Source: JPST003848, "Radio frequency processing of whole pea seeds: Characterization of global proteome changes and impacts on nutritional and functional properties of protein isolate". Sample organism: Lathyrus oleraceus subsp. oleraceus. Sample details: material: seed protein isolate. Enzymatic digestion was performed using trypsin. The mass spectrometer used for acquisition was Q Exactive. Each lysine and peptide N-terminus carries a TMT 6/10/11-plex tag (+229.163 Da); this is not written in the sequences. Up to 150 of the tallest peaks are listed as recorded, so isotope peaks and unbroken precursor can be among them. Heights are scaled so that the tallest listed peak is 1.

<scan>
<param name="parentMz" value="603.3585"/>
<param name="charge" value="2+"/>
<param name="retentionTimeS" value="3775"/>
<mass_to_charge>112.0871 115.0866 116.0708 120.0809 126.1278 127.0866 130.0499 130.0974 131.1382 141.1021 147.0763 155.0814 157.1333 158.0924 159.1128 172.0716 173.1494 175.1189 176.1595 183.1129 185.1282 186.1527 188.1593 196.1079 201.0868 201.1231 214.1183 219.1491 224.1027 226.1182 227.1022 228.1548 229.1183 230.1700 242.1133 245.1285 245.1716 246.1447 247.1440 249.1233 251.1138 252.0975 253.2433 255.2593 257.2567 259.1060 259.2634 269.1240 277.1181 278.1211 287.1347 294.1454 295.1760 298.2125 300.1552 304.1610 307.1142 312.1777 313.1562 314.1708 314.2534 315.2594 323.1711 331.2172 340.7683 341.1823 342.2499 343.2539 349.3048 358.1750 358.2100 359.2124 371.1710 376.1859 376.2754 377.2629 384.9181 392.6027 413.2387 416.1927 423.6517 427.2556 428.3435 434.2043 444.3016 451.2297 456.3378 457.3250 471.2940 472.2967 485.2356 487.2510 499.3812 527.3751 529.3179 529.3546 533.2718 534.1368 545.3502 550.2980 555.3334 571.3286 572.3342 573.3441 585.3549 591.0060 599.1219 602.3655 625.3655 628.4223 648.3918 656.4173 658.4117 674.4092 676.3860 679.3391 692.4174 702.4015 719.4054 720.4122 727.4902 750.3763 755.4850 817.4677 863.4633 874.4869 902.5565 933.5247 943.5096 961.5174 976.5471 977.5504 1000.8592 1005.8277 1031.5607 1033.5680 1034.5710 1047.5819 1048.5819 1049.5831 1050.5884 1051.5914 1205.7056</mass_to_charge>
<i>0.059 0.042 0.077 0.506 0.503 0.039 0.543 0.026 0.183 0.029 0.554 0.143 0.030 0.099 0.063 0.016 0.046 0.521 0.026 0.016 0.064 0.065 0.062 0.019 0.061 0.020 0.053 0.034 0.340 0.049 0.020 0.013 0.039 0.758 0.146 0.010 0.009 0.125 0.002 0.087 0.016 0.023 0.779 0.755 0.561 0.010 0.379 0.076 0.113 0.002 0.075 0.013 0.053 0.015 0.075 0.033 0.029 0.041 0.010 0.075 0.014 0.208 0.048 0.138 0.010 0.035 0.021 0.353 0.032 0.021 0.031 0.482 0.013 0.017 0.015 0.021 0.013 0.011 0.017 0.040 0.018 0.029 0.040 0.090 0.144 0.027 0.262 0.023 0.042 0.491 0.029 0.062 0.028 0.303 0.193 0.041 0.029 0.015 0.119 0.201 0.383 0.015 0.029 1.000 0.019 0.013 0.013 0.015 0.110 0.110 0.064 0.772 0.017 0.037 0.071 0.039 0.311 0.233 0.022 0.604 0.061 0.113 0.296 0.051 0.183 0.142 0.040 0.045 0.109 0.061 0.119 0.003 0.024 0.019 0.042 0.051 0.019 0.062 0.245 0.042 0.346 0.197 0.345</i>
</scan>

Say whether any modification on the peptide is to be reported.
No reportable modification.

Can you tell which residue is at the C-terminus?
It is arginine (R).

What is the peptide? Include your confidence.
1. LIAEVFER 0.99

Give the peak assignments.
mz,ion
112.0871,imm(R-17)
120.0809,imm(F)
126.1278,reporter ion
131.1382,reporter ion
158.0924,y1-17
175.1189,y1
230.1700,cleaved tag
287.1347,y2-17
300.1552,internal AEV
304.1610,y2
314.1708,internal IAE
315.2594,a1
343.2539,b1
358.1750,internal EVF-18
376.1859,internal EVF
413.2387,internal IAEV
428.3435,a2
434.2043,y3-17
451.2297,y3
456.3378,b2
499.3812,a3
527.3751,b3
533.2718,y4-17
550.2980,y4
628.4223,a4
656.4173,b4
679.3391,y5
727.4902,a5
750.3763,y6
755.4850,b5
863.4633,y7
902.5565,b6
1205.7056,p

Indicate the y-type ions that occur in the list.
y1, y2, y3, y4, y5, y6 and y7.

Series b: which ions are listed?
b1, b2, b3, b4, b5 and b6.